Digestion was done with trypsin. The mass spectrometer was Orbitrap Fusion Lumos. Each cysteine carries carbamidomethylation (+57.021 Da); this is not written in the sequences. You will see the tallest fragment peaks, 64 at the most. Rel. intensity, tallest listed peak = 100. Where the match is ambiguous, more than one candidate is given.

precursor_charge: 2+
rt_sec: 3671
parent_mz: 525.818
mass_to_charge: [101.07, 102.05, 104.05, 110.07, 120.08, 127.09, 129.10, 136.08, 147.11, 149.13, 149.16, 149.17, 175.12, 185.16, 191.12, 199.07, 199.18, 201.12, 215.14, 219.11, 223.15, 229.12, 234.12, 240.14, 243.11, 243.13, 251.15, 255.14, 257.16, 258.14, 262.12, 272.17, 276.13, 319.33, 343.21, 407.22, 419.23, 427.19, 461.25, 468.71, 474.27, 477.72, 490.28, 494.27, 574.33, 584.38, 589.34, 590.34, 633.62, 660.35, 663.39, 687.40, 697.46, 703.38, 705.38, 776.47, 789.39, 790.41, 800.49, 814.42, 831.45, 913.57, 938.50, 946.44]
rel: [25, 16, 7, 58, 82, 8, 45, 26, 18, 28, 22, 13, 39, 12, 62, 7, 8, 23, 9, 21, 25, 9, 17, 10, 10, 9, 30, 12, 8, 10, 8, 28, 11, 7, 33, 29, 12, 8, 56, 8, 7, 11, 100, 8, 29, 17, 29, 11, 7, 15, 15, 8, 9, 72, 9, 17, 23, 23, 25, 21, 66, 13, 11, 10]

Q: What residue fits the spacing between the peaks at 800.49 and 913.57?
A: The interval measures 113.08 and matches leucine or isoleucine (L/I), residue mass 113.08.

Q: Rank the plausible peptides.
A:
* HLLEGLLQK | secure

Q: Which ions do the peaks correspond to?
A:
  110.07 immonium H
  129.10 y1-H2O
  251.15 b2
  800.49 y7
  101.07 immonium Q
  223.15 a2
  147.11 y1
  776.47 b7
  102.05 immonium E
  663.39 b6
  913.57 y8
  258.14 y2-NH3
  687.40 y6
  257.16 y2-H2O